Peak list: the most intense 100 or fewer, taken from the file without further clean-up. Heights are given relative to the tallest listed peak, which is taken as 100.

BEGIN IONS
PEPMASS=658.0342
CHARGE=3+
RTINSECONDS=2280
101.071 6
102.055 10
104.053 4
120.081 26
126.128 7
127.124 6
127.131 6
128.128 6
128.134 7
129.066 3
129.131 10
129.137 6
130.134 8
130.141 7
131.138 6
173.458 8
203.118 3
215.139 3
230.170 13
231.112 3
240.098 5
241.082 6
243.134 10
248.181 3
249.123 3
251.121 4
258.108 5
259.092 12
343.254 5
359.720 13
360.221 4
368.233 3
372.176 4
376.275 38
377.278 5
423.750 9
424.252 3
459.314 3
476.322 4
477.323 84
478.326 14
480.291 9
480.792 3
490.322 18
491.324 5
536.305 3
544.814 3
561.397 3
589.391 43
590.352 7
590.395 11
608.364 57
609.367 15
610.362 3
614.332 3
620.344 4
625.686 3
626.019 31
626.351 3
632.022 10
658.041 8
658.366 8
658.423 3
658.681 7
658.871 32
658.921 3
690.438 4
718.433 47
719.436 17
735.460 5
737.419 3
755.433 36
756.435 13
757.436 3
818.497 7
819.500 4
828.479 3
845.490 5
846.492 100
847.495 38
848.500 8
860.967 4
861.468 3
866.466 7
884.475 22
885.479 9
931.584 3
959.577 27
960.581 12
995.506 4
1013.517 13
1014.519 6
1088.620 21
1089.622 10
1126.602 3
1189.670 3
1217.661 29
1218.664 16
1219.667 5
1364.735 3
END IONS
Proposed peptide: [TMT6plex]-LFVEQLEEFMTK[TMT6plex]
Match confidence: secure
Modified residues: a TMT 6/10/11-plex tag on the N-terminus and a TMT 6/10/11-plex tag on K12
Error: +0.8 ppm
Backbone bonds with an ion: 11 of 11
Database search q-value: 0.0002
Source protein: Conserved oligomeric Golgi complex subunit 3 (COG3, Q96JB2)
Observed mass: 1971.081 Da
Annotated peaks: 101.071 immonium Q, 102.055 immonium E, 104.053 immonium M, 120.081 immonium F, 126.128 reporter ion, 127.124 reporter ion, 127.131 reporter ion, 128.128 reporter ion, 128.134 reporter ion, 129.131 reporter ion, 129.137 reporter ion, 130.134 reporter ion, 130.141 reporter ion, 131.138 reporter ion, 215.139 LE-CO internal, 230.170 tag ion, 240.098 EQ-H2O internal, 241.082 EE-H2O internal, 243.134 LE internal, 258.108 EQ internal, 259.092 EE internal, 343.254 b1, 372.176 LEE internal, 376.275 y1, 377.278 y1 M+1, 459.314 y2-H2O, 477.323 y2, 478.326 y2 M+1, 490.322 b2, 491.324 b2 M+1, 561.397 a3, 589.391 b3, 590.352 y3-H2O, 590.395 b3 M+1, 608.364 y3, 609.367 y3 M+1, 690.438 a4, 718.433 b4, 719.436 b4 M+1, 737.419 y4-H2O, 755.433 y4, 756.435 y4 M+1, 757.436 y4 M+2, 818.497 a5, 819.500 a5 M+1, 828.479 b5-H2O, 846.492 b5, 847.495 b5 M+1, 848.500 b5 M+2, 866.466 y5-H2O, 884.475 y5, 885.479 y5 M+1, 931.584 a6, 959.577 b6, 960.581 b6 M+1, 995.506 y6-H2O, 1013.517 y6, 1014.519 y6 M+1, 1088.620 b7, 1089.622 b7 M+1, 1126.602 y7, 1189.670 a8, 1217.661 b8, 1218.664 b8 M+1, 1219.667 b8 M+2, 1364.735 b9

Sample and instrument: The specimen is from Homo sapiens. Sample details: material: sperm from semen; clinical group: normal. Digestion protease: trypsin. Spectra were recorded on Orbitrap Fusion using HCD fragmentation.